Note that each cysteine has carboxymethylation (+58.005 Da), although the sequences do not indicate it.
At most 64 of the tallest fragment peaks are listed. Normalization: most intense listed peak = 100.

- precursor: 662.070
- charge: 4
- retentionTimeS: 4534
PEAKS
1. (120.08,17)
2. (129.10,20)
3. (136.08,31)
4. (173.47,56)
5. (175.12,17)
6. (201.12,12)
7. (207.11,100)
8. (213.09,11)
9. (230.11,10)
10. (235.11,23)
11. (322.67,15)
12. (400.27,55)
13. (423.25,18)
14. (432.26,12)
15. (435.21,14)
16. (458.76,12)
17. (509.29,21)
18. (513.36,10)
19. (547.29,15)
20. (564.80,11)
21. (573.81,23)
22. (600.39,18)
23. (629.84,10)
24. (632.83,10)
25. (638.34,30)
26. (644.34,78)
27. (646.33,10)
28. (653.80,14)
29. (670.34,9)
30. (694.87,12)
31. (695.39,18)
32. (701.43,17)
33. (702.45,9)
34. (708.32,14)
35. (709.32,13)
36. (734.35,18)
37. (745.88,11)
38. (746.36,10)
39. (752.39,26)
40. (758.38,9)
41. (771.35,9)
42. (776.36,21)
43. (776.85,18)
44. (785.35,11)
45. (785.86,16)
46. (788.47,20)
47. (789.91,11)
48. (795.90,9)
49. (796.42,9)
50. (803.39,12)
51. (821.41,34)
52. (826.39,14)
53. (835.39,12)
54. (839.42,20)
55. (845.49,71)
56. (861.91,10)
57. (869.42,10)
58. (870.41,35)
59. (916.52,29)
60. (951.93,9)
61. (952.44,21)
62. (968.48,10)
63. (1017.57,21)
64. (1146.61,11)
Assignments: 175.12 (y(1)) | 400.27 (y(3)) | 513.36 (y(4)) | 600.39 (y(5)) | 701.43 (y(6)) | 788.47 (y(7)) | 845.49 (y(8)) | 423.25 (y(8)(2+)) | 916.52 (y(9)) | 458.76 (y(9)(2+)) | 1017.57 (y(10)) | 509.29 (y(10)(2+)) | 1146.61 (y(11)) | 573.81 (y(11)(2+)) | 638.34 (y(12)(2+)) | 694.87 (y(13)(2+)) | 752.39 (y(14)(2+)) | 795.90 (y(15)(2+)) | 839.42 (y(16)(2+)) | 235.11 (b(2)) | 708.32 (b(6)) | 821.41 (b(7)) | 564.80 (y(11)-18(2+)) | 803.39 (b(7)-18) | 207.11 (a(2)) | 201.12 (int SI) | 230.11 (int TAG) | 120.08 (imm F)
Proposed peptides:
1. SFSKEELM(+15.99)SSDLEETAGSTSIPKR (prob. 0.99)
Modified residues: oxidation on M8 | Theoretical neutral mass: 2644.2538 Da | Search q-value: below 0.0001 | Measured neutral mass: 2644.251 Da | Stretches of unproven order: S1-F2, S3-E6, P22-K23

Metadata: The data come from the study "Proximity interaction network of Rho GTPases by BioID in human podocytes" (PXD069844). Source species: Homo sapiens. Recorded for this sample: material: immortalized podocytes, streptavidin pulldown; treatment: BioID bait Cdc42; genotype: wild type. Digestion: trypsin. Mass spectrometer: Orbitrap Fusion.